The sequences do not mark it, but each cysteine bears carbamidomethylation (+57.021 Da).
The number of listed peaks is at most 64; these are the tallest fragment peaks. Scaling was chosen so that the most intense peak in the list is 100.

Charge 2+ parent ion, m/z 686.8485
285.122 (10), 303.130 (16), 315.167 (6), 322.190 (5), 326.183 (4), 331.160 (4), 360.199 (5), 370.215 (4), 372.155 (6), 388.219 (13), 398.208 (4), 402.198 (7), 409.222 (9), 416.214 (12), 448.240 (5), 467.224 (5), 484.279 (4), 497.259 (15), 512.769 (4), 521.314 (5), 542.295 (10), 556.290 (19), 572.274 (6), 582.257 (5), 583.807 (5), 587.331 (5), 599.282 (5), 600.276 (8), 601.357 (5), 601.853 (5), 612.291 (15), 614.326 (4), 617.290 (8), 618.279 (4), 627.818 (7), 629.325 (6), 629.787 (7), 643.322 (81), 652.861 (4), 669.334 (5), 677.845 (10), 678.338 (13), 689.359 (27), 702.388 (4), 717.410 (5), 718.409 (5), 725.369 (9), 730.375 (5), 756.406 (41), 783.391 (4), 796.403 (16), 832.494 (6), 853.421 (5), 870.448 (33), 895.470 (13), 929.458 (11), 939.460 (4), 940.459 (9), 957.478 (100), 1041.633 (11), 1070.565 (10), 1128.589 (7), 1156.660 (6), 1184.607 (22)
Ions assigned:
322.190: y2
409.222: y3
556.290: y4
643.322: y5
756.406: y6
870.448: y7
957.478: y8
1070.565: y9
1184.607: y11
303.130: b4
416.214: b5
617.290: b7
730.375: b8
853.421: y7-NH3
940.459: y8-NH3
583.807: y11-H2O(2+)
285.122: b4-H2O
398.208: b5-H2O
599.282: b7-H2O
388.219: a5
677.845: prec-H2O(2+)
678.338: prec-NH3(2+)
315.167: int. ISN
402.198: int. SNIS
Plausible peptides:
1) TSGGISNISFSFR - firm
Elemental formula: C60H93N17O20 | Theoretical neutral mass: 1371.6783 Da | Explained intensity: 61% | Bond coverage: 9 of 12 | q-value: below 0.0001 | Measured neutral mass: 1371.682 Da

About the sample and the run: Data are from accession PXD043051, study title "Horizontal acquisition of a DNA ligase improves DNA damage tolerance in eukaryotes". The sample comes from Adineta vaga. Recorded for this sample: material: whole animal soluble protein extract. The digesting enzyme was trypsin. Data acquired on timsTOF Pro.